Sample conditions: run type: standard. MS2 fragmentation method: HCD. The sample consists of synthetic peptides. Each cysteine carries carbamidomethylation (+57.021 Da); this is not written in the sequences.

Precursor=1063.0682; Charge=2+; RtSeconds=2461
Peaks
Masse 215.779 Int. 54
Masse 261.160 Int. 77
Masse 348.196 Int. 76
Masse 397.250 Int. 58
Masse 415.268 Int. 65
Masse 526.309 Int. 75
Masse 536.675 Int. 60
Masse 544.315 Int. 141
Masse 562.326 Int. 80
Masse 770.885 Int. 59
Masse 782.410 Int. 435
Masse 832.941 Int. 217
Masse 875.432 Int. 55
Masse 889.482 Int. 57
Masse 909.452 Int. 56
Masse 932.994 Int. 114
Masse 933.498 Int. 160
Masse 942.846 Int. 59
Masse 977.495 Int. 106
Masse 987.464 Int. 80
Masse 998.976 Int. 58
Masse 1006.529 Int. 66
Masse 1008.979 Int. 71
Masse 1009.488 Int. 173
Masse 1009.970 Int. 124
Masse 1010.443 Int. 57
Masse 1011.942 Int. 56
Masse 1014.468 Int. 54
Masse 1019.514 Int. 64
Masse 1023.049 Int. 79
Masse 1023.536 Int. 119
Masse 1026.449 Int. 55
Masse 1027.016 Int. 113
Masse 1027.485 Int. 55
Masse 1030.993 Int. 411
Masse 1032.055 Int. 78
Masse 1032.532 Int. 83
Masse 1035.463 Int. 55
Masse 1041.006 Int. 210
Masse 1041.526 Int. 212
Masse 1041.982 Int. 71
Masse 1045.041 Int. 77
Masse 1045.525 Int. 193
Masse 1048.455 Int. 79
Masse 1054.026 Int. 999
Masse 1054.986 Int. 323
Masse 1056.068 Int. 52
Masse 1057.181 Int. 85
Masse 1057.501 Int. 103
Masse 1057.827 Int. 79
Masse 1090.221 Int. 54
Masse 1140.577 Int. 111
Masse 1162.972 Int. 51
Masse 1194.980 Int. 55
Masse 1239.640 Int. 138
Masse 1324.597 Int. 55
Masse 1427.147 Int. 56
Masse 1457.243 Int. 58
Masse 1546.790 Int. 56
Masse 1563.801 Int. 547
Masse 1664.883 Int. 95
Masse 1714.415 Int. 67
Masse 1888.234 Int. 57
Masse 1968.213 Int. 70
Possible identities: {"IFSLTPNIVYQRTSTQEK": "90%"}
PTMs: none; Calculated mass: 2124.1215 Da; Error: +0.2 ppm; Neutral mass: 2124.122 Da
Annotated peaks: 261.16 -> b2 | 348.20 -> b3 | 544.32 -> b5-H2O | 562.33 -> b5 | 782.41 -> y13^2+ | 832.94 -> y14^2+ | 889.48 -> y15^2+ | 932.99 -> y16^2+ | 933.50 -> y16^2+ isotope | 977.50 -> y8 | 1006.53 -> y17^2+ | 1140.58 -> y9 | 1239.64 -> y10 | 1546.79 -> y13-NH3 | 1563.80 -> y13 | 1664.88 -> y14